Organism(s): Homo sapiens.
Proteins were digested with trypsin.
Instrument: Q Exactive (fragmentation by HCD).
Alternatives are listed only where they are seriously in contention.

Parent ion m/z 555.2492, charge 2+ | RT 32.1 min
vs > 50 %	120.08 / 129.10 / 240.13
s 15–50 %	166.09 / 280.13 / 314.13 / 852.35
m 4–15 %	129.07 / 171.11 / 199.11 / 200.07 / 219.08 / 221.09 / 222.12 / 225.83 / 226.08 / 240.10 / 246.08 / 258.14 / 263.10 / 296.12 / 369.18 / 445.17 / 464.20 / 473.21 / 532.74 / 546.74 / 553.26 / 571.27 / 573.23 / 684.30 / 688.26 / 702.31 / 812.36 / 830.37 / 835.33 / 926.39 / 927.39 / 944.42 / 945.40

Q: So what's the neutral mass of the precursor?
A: 1108.484 Da = 2 × (m/z − 1.00728).

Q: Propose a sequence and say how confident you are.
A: EKPTDMQNF (0.99)

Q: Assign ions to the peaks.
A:
120.08,imm(F)
166.09,y_1
171.11,internal PT-CO
199.11,internal PT
240.13,b_2-H2O
258.14,b_2
263.10,y_2-NH3
280.13,y_2
296.12,internal PTD-H2O
314.13,internal PTD
445.17,internal PTDM
464.20,b_8-NH3^2+
553.26,b_5-H2O
571.27,b_5
573.23,internal PTDMQ
684.30,b_6-H2O
702.31,b_6
812.36,b_7-H2O
830.37,b_7
835.33,y_7-NH3
852.35,y_7
927.39,b_8-NH3
944.42,b_8